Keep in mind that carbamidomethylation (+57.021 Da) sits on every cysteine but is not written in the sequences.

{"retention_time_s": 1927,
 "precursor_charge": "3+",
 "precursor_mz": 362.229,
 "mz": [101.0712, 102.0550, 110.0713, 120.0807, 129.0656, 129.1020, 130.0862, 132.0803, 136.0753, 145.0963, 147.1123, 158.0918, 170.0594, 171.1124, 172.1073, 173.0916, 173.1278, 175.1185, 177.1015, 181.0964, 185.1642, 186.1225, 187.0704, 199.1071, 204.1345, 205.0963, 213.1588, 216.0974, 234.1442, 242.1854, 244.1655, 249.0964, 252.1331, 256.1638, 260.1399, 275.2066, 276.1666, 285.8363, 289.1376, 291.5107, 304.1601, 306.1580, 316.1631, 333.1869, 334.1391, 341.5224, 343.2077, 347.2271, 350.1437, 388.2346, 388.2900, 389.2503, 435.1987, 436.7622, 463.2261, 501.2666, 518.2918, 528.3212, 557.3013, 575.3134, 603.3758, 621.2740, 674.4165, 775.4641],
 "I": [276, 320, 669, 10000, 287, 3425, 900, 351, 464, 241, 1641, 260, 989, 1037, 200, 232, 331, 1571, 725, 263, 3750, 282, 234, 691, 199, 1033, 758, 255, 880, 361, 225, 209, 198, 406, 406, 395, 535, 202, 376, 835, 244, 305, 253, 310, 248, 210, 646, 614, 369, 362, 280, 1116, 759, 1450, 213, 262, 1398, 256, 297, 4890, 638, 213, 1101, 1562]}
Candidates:
1. VIPTASQLKK 0.99
Molecular formula: C49H89N13O14
Explained intensity: 32%
Bond coverage: 7 of 9
From protein: Uncharacterized protein (AXG93_4079s1300, A0A176VT94)
Position in protein: 552-561
Order not shown by the fragments: V1-I2, S6-Q7
Fragment assignments:
y1: 147.1123
y2: 275.2066
y3: 388.2900
y5: 603.3758
y6: 674.4165
y7: 775.4641
y7(2+): 388.2346
y8(2+): 436.7622
y8(3+): 291.5107
b2: 213.1588
y1-18: 129.1020
y1-17: 130.0862
a2: 185.1642
Imm-Q: 101.0712

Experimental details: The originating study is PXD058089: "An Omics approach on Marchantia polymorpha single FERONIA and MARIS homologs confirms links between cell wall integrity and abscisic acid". Sample origin: Marchantia polymorpha. Conditions of this sample: run type: fraction series; material: thallus with rhizoids; pooled conditions: Tak-1, Tak-2, Mpfer-1, Mpmri-1; extract: strong cation exchange fractionation; fraction: SCX fraction 8. Protein digestion was performed with trypsin. These are HCD spectra acquired on Q Exactive Plus.